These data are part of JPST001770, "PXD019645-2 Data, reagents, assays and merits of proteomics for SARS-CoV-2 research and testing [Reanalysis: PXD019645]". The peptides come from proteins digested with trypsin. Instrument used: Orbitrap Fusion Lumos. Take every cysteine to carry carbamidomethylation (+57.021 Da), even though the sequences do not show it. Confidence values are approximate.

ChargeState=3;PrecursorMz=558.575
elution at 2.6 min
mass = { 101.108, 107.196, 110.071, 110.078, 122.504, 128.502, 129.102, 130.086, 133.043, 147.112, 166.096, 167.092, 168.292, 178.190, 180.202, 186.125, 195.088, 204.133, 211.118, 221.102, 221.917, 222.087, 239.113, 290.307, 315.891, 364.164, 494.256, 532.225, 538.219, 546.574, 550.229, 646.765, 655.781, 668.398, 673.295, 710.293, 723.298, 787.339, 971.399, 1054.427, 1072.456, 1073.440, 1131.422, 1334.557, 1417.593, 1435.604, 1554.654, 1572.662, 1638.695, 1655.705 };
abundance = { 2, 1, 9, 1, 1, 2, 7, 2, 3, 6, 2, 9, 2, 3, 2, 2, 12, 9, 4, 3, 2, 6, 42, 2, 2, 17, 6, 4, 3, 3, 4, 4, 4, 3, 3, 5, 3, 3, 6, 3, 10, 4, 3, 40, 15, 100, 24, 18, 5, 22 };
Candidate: THTGERPNACADCGK [secure, 99%]
Chemical formula: C64H104N24O25S2
Theoretical neutral mass: 1672.7046 Da
Precursor neutral mass: 1672.703 Da
Stretches of unproven order: G4-C10, A11-D12
Fragment matches:
  101.108 imm. K
  110.071 imm. H
  129.102 y1-H2O
  130.086 y1-NH3
  133.043 imm. C(cam)
  147.112 y1
  186.125 y2-H2O
  204.133 y2
  211.118 a2
  221.102 b2-H2O
  239.113 b2
  364.164 y3
  550.229 y5
  655.781 b12++
  1334.557 y12
  1417.593 y13-H2O
  1435.604 y13
  1554.654 y14-H2O
  1572.662 y14